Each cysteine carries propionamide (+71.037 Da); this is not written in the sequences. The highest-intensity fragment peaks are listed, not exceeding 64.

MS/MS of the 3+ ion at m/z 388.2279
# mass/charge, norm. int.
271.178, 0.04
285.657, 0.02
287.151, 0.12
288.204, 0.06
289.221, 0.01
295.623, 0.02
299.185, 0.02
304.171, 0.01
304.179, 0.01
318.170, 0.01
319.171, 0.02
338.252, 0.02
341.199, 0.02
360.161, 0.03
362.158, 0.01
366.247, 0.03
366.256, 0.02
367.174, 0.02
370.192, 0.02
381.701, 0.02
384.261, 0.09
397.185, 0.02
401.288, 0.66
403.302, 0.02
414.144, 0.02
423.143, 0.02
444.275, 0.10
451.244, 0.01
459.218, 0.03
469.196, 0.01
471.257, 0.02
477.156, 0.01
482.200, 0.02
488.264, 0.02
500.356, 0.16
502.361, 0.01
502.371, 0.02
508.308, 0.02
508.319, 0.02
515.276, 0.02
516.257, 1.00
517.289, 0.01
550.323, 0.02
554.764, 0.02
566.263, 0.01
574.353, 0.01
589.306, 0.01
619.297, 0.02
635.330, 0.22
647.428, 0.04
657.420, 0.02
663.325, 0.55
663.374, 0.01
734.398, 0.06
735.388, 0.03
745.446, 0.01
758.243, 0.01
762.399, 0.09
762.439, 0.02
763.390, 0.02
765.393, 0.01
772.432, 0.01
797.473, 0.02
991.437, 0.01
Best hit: FRPDFVLIR
Reliability: 0.99
Chemical formula: C56H87N15O12
Calculated mass: 1161.6659 Da
Share of listed intensity explained: 78%
Bond coverage: 6 of 8
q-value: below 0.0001
Organism: Homo sapiens
Stretches of unproven order: P3-D4, I8-R9
Peak identities:
| m/z | ion |
|---|---|
| 271.18 | y2-NH3 |
| 287.15 | b2-NH3 |
| 288.20 | y2 |
| 304.18 | b2 |
| 381.70 | b6++ |
| 384.26 | y3-NH3 |
| 401.29 | y3 |
| 488.26 | a4 |
| 500.36 | y4 |
| 508.31 | y8++ |
| 516.26 | b4 |
| 635.33 | a5 |
| 647.43 | y5 |
| 663.33 | b5 |
| 734.40 | a6 |
| 762.40 | b6 |

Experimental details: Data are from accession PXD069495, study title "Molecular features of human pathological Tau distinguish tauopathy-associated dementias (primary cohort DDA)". Origin (species): Homo sapiens. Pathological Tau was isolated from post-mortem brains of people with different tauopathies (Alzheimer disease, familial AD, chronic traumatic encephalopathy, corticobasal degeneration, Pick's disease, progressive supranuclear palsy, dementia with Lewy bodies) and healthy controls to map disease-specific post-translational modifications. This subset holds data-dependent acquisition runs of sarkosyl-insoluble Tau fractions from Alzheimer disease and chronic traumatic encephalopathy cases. The sample: material: cerebral cortex; clinical group: chronic traumatic encephalopathy; extract: sarkosyl-insoluble fraction. The protease here was trypsin. The peptides were measured on timsTOF Pro.